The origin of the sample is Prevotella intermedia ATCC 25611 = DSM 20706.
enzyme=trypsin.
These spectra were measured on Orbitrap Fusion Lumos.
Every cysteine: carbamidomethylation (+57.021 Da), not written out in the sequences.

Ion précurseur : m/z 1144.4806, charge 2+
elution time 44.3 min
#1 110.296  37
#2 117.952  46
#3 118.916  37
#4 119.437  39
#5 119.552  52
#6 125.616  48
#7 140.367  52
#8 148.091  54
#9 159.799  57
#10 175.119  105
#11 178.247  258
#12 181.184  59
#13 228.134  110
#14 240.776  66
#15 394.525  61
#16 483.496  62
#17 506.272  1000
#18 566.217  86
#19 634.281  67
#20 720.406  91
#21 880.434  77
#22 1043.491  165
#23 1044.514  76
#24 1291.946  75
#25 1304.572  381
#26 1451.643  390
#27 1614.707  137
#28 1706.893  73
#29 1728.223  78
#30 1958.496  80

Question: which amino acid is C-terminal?
R (arginine).

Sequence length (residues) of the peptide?
18 residues long.

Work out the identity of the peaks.
175.119 (y1), 228.134 (b2), 506.272 (y4), 720.406 (y6), 880.434 (y7), 1043.491 (y8), 1304.572 (y10), 1451.643 (y11), 1614.707 (y12)

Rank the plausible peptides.
VQDGCNYFCTYCTIPYAR (confidence 99%)